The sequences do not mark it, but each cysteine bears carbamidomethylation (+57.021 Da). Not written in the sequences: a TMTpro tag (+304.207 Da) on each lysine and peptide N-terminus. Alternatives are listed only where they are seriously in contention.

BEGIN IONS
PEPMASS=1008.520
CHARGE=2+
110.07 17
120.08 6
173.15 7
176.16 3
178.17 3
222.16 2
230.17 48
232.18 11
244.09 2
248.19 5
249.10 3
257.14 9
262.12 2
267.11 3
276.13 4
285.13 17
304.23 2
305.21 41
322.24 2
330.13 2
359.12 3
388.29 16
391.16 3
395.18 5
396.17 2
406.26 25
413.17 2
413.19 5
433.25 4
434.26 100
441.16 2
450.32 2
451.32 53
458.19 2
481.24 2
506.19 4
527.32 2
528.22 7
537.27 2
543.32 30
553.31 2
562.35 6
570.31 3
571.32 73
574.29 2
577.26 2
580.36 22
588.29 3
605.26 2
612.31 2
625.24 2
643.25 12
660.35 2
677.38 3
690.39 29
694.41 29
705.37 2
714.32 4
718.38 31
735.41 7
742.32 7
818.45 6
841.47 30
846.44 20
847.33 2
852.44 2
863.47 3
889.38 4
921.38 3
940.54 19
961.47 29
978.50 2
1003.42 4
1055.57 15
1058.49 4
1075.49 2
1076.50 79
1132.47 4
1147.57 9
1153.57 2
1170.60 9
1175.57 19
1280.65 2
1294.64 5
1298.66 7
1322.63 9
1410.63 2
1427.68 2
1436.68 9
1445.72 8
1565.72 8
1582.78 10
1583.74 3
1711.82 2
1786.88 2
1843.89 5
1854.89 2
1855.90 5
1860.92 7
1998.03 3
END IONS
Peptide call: EHFQDDVFNEK
Confidence: 99%
Modifications: only the fixed ones
Elemental formula: C78[13C]14H136N18[15N]4O28
Precursor neutral mass: 2015.025 Da
Residues whose order the peaks leave open: none
What each peak is: 434.26 [b_1], 1076.50 [b_6], 571.32 [b_2], 451.32 [y_1], 305.21 [intact tag], 718.38 [b_3], 543.32 [a_2], 841.47 [y_4], 694.41 [y_3], 961.47 [b_5], 690.39 [a_3], 406.26 [a_1], 580.36 [y_2], 846.44 [b_4], 940.54 [y_5], 1175.57 [b_7], 285.13 [HF internal], 110.07 [immonium H], 1055.57 [y_6], 1582.78 [y_10], 1170.60 [y_7], 1322.63 [b_8], 257.14 [HF-CO internal], 1436.68 [b_9], 1147.57 [a_7], 1565.72 [b_10], 1445.72 [y_9], 1298.66 [y_8], 528.22 [HFQD internal], 562.35 [y_2-H2O], 818.45 [a_4], 120.08 [immonium F], 1294.64 [a_8], 413.19 [HFQ internal], 506.19 [FQDD internal], 1058.49 [b_6-H2O], 276.13 [FQ internal], 677.38 [y_3-NH3], 391.16 [FQD internal], 359.12 [QDD internal], 588.29 [b_7++], 330.13 [DDV internal], 262.12 [FN internal], 1280.65 [y_8-H2O], 244.09 [QD internal], 458.19 [QDDV internal], 553.31 [b_2-H2O], 481.24 [b_5++], 1153.57 [y_7-NH3]

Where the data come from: The sample derives from Homo sapiens. Sample details: strain: HepaRG. Cleavage enzyme: trypsin.